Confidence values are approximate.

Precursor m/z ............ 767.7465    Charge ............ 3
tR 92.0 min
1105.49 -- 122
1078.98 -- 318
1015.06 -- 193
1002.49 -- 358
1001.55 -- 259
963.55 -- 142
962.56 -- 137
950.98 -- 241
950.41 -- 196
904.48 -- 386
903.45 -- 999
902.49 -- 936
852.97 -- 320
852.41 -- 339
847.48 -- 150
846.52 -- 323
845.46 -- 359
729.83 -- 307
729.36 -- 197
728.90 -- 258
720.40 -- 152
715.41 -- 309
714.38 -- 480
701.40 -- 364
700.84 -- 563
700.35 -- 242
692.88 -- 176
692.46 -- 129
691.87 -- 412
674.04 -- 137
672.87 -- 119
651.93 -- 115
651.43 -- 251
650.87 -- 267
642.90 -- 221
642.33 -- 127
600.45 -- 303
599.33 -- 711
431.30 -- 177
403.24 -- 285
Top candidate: AVHNVNTIIGPALVGMDPVQQK (90%)
Calculated monoisotopic mass: 2300.2311 Da; Error: -5.8 ppm; Intensity explained: 43%; Bonds covered: 7 of 21; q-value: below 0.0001; Precursor neutral mass: 2300.218 Da
Annotation:
- y3, 403.24
- y5, 599.33
- y5 isotope, 600.45
- b13++, 650.87
- b14++, 700.84
- y6, 714.38
- b15-NH3++ or b15-H2O++, 720.40
- b15++, 728.90
- y7, 845.46
- b17++, 852.41
- y8, 902.49
- b19++, 950.41
- b9, 962.56
- y9, 1001.55

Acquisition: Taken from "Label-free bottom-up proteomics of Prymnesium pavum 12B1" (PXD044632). The sample analysed here came from Prymnesium parvum. Proteins were subjected to digestion with trypsin. Acquired on Orbitrap Fusion with CID. Expect fragment mass errors of up to 0.5 m/z.